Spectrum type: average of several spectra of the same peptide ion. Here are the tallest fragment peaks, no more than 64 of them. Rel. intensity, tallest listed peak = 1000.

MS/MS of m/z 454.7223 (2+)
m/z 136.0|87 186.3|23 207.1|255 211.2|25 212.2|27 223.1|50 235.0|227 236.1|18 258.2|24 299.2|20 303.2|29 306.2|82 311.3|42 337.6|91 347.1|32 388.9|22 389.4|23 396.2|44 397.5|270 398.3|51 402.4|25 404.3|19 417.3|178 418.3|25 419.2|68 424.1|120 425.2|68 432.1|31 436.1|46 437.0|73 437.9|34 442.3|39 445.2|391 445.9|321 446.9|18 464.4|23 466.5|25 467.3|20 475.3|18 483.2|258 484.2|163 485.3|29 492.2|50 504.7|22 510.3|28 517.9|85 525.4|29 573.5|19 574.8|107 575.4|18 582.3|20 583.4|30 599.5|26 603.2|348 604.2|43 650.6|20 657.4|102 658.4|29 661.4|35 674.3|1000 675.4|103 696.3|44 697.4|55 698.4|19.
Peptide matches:
#1 AYAWNQR (very high, 98%)
Modified residues: none
Calculated mass: 907.4300 Da
Intensity explained: 52%
Bonds covered: 4 of 6
Source protein: Glutathione S-transferase 2 (gst2, O59827)
Protein positions: 203-209
Protein's organism: Schizosaccharomyces pombe
Stretches of unproven order: A1-Y2, Q6-R7
Annotation: 674.3 = y5, 603.2 = y4, 445.9 = precursor-18(2+), 207.1 = a2, 235.0 = b2, 417.3 = y3, 675.4 = y5 isotope, 657.4 = y5-17, 337.6 = y5(2+), 136.0 = Y immonium, 306.2 = b3, 492.2 = b4, 604.2 = y4 isotope, 658.4 = y5-17 isotope, 303.2 = y2, 418.3 = y3 isotope

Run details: Species: Schizosaccharomyces pombe. Frag. method: CID. Fragment masses are of low resolution, good to about 0.5 m/z.